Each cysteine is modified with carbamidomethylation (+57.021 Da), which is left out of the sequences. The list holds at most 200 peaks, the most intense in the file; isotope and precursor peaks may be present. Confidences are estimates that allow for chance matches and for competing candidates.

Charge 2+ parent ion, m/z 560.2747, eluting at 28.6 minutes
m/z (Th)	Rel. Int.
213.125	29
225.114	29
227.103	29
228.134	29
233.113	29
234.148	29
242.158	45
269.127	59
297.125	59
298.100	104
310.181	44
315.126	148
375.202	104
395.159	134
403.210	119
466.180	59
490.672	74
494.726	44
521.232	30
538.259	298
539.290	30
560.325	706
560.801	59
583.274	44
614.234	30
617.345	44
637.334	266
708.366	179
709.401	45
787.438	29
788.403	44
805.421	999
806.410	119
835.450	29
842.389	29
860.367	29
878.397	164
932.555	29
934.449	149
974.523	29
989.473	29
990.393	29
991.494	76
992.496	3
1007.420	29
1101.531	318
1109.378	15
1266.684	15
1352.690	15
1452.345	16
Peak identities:
375.20 y3
538.26 y4
637.33 y5
708.37 y6
805.42 y7
403.21 y7(2+)
934.45 y8
991.49 y9
315.13 b3
521.23 y4-17
788.40 y7-17
297.13 b3-18
298.10 b3-17
395.16 b4-17
227.10 int. EP
992.50 y9 isotope
Sequence: QGEPAVYAER (very high)
PTMs: none
Elemental formula: C48H74N14O17
Explained intensity: 54%
Bonds covered: 7 of 9
Order not shown by the fragments: A8-R10

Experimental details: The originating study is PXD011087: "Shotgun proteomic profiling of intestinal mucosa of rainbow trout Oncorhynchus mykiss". This one is from Oncorhynchus mykiss. Experimental condition: material: posterior intestinal mucosa; treatment: mock exposure (sterile tryptic soya broth); time: 3 days post exposure; extract: FASP tryptic digest. The protein sample was treated with trypsin for digestion. The spectra were recorded on TripleTOF 5600.